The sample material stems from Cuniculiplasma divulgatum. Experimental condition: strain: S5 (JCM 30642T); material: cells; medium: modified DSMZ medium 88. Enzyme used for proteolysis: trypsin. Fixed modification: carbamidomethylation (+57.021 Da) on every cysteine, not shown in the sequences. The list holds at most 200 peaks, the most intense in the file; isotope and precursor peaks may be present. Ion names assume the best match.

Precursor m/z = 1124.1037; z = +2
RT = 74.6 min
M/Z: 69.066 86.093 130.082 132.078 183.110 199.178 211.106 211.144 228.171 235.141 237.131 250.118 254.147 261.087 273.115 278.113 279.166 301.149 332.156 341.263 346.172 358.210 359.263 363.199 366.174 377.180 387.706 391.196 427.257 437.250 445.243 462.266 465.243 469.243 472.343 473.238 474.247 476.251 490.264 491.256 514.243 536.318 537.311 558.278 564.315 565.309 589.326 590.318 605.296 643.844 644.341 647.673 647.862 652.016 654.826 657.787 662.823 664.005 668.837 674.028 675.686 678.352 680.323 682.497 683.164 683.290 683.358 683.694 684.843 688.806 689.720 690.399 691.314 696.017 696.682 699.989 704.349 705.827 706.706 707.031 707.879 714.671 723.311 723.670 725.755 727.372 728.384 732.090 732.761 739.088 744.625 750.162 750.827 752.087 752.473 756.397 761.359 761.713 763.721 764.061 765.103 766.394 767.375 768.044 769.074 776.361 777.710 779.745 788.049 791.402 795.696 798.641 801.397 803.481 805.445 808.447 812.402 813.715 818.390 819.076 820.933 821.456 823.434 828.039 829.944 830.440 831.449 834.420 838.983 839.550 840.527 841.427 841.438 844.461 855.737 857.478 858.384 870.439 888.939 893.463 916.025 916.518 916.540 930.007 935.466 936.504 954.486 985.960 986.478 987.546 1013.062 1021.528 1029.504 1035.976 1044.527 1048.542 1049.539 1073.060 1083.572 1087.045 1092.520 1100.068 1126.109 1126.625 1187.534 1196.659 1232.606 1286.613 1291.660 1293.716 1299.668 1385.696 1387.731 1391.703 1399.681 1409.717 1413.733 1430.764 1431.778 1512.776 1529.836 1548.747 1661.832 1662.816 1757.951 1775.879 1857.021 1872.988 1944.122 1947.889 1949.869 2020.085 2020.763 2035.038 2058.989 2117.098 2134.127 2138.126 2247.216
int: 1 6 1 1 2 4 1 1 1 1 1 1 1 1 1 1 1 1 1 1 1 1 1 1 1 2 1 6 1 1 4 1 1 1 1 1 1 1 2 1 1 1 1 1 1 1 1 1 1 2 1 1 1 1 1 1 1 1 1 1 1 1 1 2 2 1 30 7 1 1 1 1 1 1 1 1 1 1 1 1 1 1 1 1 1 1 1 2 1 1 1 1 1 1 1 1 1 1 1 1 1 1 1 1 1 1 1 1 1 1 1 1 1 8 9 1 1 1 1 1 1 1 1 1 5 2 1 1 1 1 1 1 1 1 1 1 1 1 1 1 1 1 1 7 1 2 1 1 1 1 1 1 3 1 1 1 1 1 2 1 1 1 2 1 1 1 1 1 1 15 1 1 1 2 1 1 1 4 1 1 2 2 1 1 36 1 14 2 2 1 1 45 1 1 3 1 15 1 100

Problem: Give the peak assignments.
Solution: 211.106 is b2-NH3, 211.144 is internal PL, 228.171 is y2-H2O, 250.118 is internal NY-CO, 278.113 is internal NY, 358.210 is internal PLF, 359.263 is y3, 363.199 is a3, 377.180 is internal NYV, 391.196 is b3, 427.257 is internal VVEV, 465.243 is internal VEVH, 473.238 is b4-NH3, 476.251 is internal NYVV, 490.264 is b4, 590.318 is y10-NH3++, 820.933 is y14-H2O++, 829.944 is y14++, 830.440 is y14++ isotope, 936.504 is y8, 1083.572 is y9, 1196.659 is y10, 1293.716 is y11, 1413.733 is y12-NH3, 1430.764 is y12, 1431.778 is y12 isotope, 1529.836 is y13, 1757.951 is y15, 1775.879 is b15, 1857.021 is y16, 2020.085 is y17, 2117.098 is y18-NH3, 2134.127 is y18, 2247.216 is p

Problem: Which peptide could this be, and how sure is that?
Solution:
  INYVVEVHPLFGEYDLIVK | confident